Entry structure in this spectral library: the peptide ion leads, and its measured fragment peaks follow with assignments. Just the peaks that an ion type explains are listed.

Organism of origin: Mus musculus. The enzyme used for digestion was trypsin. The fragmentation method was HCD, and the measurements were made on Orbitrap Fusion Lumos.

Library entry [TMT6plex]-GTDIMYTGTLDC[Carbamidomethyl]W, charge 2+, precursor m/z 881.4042
136.076 8 Y immonium
159.092 9 W immonium
230.170 100 intact tag
347.117 5 y2-H2O
365.127 7 y2
503.266 68 b3
616.350 41 b4
719.395 6 a5
747.390 45 b5
910.451 16 b6
1068.527 4 b8
1151.559 6 b9-H2O
1169.566 4 b9
Posterior probability: 99%

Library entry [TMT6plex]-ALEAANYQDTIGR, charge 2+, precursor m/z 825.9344
136.076 16 Y immonium
158.092 9 y1-NH3
171.112 6 internal-IG
175.119 31 y1
187.144 10 internal-TI-CO
215.113 16 y2-NH3
215.138 12 internal-TI
230.170 99 intact tag
232.140 18 y2
243.133 7 internal-LE
244.093 9 internal-QD
273.212 42 a1
292.129 9 internal-YQ
301.207 77 b1
314.170 6 internal-LEA
328.197 10 y3-NH3
345.224 18 y3
386.296 20 a2
407.156 7 internal-YQD
414.291 30 b2
446.272 100 y4
515.338 10 a3
543.333 86 b3
561.297 13 y5
614.370 70 b4
685.407 62 b5
689.362 7 y6
771.455 12 a6
799.450 61 b6
852.421 13 y7
962.515 21 b7
966.468 10 y8
1037.502 17 y9
1090.565 7 b8
1108.536 49 y10
1188.569 7 b9-NH3
1205.597 20 b9
1237.578 32 y11
1306.650 8 b10
1350.662 31 y12
Posterior probability: 99%

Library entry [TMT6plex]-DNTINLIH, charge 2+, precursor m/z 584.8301
110.071 8 H immonium
156.077 62 y1
228.134 5 internal-IN
230.170 23 intact tag
251.150 3 y2-H2O
269.161 9 y2
345.197 7 b1
459.240 6 b2
532.292 9 a3
542.278 6 b3-H2O
560.287 39 b3
645.376 9 a4
673.371 29 b4
759.419 12 a5
770.389 3 b5-NH3
787.414 100 b5
872.502 17 a6
900.497 32 b6
1013.582 5 b7
Posterior probability: 99%

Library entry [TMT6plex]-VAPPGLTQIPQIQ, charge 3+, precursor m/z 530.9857
147.076 41 y1
197.128 6 internal-LT-H2O
198.123 11 internal-PQ-CO
212.103 3 internal-TQ-H2O
215.139 4 internal-LT
226.118 79 internal-PQ
230.113 19 internal-TQ
230.170 22 intact tag
242.149 4 y2-H2O
252.134 3 internal-PPG
260.160 22 y2
301.243 9 a1
329.238 25 b1
339.202 24 internal-QIP
343.197 4 internal-LTQ
365.218 4 internal-PPGL
370.208 3 y3-H2O
372.280 4 a2
400.275 100 b2
468.245 3 y4-NH3
485.271 17 y4
497.328 15 b3
594.322 5 internal-PPGLTQ
623.407 6 a5
651.402 89 b5
736.490 10 a6
764.486 28 b6
847.523 7 b7-H2O
865.536 9 b7
975.578 3 b8-H2O
993.591 15 b8
994.594 15 b8 isotope
1106.673 3 b9
Posterior probability: 99%

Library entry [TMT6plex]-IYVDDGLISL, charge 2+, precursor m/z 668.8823
132.102 3 y1
136.076 5 Y immonium
201.123 8 y2-H2O
219.134 17 y2
230.170 21 intact tag
231.061 2 internal-DD
315.259 10 a1
343.254 25 b1
506.317 27 b2
577.390 4 a3
605.385 19 b3
720.412 21 b4
817.431 2 b5-H2O
835.439 43 b5
864.466 3 a6
874.455 3 b6-H2O
892.460 100 b6
977.549 34 a7
987.530 3 b7-H2O
1005.544 33 b7
Posterior probability: 99%